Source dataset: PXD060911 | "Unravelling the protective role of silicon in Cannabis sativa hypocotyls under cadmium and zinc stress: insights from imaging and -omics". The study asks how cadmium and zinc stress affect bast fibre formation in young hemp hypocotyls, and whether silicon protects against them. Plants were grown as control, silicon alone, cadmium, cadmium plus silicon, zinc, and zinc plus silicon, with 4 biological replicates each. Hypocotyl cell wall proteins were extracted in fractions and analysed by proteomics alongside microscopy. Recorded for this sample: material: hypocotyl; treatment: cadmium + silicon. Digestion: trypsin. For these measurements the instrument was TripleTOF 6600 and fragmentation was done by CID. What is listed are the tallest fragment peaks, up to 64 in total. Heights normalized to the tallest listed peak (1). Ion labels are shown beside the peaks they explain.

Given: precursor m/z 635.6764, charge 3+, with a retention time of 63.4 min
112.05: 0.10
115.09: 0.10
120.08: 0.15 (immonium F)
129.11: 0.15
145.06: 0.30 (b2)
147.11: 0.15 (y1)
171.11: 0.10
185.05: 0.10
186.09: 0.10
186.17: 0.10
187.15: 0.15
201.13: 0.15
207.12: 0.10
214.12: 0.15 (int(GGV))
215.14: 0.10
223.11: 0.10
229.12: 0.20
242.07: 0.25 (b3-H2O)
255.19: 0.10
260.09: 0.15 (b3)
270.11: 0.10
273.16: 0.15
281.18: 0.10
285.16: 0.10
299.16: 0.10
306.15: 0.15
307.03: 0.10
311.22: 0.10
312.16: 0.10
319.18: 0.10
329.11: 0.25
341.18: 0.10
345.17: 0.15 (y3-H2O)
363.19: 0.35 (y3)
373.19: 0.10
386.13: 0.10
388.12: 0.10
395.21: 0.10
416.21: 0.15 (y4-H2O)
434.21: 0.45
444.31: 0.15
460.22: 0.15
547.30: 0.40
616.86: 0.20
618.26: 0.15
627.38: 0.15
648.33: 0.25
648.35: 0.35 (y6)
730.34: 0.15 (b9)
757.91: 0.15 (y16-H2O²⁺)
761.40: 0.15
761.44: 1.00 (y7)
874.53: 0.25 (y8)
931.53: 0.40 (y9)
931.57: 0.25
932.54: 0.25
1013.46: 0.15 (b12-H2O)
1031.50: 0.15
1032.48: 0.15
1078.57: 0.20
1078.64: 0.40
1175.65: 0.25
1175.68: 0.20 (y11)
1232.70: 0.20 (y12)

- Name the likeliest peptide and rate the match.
  GSDISGGVGPFGLLTLASEK
How sure: confident

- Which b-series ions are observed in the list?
  b2, b3 and b9.

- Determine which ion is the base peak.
  m/z 761.44, ion y7, the last 7 residues (LTLASEK), charge 1+.